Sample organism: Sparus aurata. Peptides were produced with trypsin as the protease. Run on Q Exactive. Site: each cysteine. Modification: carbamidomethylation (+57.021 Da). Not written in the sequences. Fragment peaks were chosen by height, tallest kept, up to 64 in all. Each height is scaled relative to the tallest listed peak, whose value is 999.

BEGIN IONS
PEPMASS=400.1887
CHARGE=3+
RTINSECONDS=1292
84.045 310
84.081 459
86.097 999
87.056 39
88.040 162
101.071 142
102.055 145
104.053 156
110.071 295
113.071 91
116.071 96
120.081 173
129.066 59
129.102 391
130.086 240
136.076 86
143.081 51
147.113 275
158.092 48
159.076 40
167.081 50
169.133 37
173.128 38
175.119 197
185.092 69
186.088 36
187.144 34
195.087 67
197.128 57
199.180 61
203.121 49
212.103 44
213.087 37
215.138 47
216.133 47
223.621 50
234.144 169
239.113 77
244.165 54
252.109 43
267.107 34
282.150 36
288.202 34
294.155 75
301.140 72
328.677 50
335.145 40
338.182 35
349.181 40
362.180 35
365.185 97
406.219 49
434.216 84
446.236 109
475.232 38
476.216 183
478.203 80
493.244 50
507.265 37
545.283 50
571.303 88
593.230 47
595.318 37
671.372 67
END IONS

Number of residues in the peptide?
10 amino acid residues.

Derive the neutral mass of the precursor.
Mass (neutral) 1197.544 Da, computed as (m/z − 1.00728) × 3.

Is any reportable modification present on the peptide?
None to report.

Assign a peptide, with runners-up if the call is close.
DPNHEIQMSK
Match confidence: secure, 99%

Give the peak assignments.
y1 (147.113); y2 (234.144); y3 (365.185); y4 (493.244); b2 (213.087); b5 (593.230); y1-H2O (129.102); y1-NH3 (130.086); y2-H2O (216.133); y4-H2O (475.232); y4-NH3 (476.216); a1 (88.040); a2 (185.092); int(PN) (212.103); int(HE-CO) (239.113); int(NH) (252.109); int(HE) (267.107); int(PNHE) (478.203); E-H2O immonium (84.045); K-NH3 immonium (84.081); L/I immonium (86.097); N immonium (87.056); Q immonium (101.071); E immonium (102.055); M immonium (104.053); H immonium (110.071)

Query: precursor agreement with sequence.
The theoretical value, m/z 400.1889, yields a relative error of -0.5 ppm.

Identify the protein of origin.
Si:ch211-255i20.3 (si:ch211-255i20.3, A0A671Y344), residues 70 to 79.

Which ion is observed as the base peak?
m/z 86.097 corresponds to L/I immonium, i.e. the immonium ion of leucine or isoleucine.

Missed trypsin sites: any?
No site was missed.